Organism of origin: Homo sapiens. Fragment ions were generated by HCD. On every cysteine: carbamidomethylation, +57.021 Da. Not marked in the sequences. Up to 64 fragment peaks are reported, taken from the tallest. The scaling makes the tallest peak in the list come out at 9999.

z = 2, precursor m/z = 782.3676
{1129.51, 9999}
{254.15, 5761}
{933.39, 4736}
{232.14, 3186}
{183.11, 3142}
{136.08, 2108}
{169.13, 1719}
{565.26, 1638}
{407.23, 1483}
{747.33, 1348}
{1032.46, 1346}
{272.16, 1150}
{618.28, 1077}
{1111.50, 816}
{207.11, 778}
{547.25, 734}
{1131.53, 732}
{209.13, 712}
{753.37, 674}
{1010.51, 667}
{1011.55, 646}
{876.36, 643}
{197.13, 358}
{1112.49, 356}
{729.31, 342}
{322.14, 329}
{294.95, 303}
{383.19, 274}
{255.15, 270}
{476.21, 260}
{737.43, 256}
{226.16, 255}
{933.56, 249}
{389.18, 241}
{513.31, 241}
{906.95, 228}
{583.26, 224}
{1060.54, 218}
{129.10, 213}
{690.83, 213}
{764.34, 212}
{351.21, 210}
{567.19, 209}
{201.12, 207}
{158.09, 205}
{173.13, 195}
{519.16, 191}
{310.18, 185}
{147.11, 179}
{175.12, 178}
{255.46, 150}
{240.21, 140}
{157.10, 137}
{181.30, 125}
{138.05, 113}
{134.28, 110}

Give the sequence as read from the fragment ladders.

The neutral mass calculated from the precursor m/z 782.3676 and charge 2+ is 1562.721 Da.

With water plus a proton (19.018) as the starting point, the y ladder from the C-terminus reads:
y1 175.12: +156.10 = R
y2 232.14: +57.02 = G
y4 476.21: +244.07 = possibly D + E, or M(+15.99) + P (order not shown)
y5 547.25: +71.04 = A
y6 618.28: +71.03 = A
y7 747.33: +129.05 = E
y8 876.36: +129.03 = E
y9 933.39: +57.03 = G
y10 1032.46: +99.07 = V
y11 1129.51: +97.05 = P
Between the last y ion and the whole peptide (MH+): 434.22 = a gap that this step does not resolve

b fragments, read from the N-terminus, starting with one proton (1.007):
b2 201.12: +200.11 = possibly L/I + S, or T + V (order not shown)
b3 272.16: +71.04 = A

Across the two ladders, b 272.16 to the complement of y 1129.51: 163.07 = Y

Putting the steps together: <200.11>AYPVGEEAA<244.07>GR. This is not a full sequence.

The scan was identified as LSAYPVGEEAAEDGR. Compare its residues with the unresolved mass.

LS weighs 200.116, for the gap of 200.11.
ED weighs 244.070, for the gap of 244.07.
Total: 1562.721 Da calculated, 1562.721 Da from the precursor.

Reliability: 0.99
Explained peaks:
  175.12 y1
  232.14 y2
  476.21 y4
  547.25 y5
  618.28 y6
  747.33 y7
  876.36 y8
  933.39 y9
  1032.46 y10
  1129.51 y11
  565.26 y11++
  201.12 b2
  272.16 b3
  158.09 y1-NH3
  729.31 y7-H2O
  1111.50 y11-H2O
  1112.49 y11-NH3
  183.11 b2-H2O
  254.15 b3-H2O
  173.13 a2
  129.10 int VG-CO
  157.10 int VG
  169.13 int PV-CO
  197.13 int PV
  322.14 int SAY
  383.19 int PVGE
  136.08 Imm-Y